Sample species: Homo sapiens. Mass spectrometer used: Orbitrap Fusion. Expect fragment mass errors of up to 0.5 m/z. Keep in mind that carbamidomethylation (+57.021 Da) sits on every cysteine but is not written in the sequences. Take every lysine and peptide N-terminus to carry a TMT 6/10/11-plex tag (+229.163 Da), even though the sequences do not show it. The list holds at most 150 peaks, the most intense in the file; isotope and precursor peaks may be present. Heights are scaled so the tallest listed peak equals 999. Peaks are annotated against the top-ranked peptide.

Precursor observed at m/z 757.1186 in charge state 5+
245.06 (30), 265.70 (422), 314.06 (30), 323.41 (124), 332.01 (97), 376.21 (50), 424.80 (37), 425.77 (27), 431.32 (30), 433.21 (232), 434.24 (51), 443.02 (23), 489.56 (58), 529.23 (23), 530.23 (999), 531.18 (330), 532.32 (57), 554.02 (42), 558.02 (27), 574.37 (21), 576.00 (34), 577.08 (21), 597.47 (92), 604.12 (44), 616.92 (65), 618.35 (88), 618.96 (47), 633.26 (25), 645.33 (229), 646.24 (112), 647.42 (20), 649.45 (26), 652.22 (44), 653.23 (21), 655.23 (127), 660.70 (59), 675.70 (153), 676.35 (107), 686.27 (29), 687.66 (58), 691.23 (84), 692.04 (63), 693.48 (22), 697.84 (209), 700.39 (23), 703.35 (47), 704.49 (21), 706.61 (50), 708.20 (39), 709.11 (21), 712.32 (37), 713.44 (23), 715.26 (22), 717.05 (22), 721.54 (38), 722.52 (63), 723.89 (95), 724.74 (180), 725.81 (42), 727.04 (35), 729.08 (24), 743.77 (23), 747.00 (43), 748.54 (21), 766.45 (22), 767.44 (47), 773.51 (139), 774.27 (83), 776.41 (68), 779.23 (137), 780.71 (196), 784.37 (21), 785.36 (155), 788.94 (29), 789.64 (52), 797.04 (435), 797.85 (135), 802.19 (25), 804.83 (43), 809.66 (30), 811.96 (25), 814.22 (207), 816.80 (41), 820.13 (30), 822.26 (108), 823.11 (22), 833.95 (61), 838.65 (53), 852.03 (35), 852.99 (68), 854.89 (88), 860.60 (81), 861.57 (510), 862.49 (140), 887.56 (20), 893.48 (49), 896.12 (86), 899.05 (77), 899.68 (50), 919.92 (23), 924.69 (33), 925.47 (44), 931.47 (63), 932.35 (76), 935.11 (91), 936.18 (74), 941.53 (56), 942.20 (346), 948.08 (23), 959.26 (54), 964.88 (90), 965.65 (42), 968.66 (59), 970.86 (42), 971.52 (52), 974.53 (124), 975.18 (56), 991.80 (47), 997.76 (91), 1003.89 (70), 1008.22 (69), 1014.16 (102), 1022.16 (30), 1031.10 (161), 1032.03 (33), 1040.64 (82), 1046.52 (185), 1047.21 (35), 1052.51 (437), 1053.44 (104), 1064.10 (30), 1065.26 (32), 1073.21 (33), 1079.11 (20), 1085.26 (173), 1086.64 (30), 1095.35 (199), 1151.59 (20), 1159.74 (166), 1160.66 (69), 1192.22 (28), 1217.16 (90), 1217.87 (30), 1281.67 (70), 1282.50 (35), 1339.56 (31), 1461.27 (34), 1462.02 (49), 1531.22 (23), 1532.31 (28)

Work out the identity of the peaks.
265.70 (y3 2+), 323.41 (y4 2+), 376.21 (y1), 433.21 (y2), 434.24 (y2 iso1), 530.23 (y3), 531.18 (y3 iso1), 618.35 (b9 2+), 645.33 (y4), 646.24 (y4 iso1), 652.22 (b4), 653.23 (b4 iso1), 675.70 (b10 2+), 723.89 (y11-H3PO4 2+), 797.04 (b12 2+), 861.57 (b13 2+), 896.12 (b14-H2O 2+), 1031.10 (y16 2+), 1095.35 (y17 2+)

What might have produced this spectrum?
DLGHPVEEEDELESGDQEDEDDES(+79.97)EDPGK
Estimated confidence: fairly confident, 85%
Other contenders: DLGHPVEEEDELES(+79.97)GDQEDEDDESEDPGK (doubtful, 10%)

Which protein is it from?
General vesicular transport factor p115 (USO1, O60763), residues 929 to 957.

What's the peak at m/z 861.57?
Ion b13 2+ is the peak at m/z 861.57: the first 13 residues (DLGHPVEEEDELE), charge 2+.

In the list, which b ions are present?
b4, b9, b10, b12 and b13.

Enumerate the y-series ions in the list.
y1, y2, y3, y4, y16 and y17.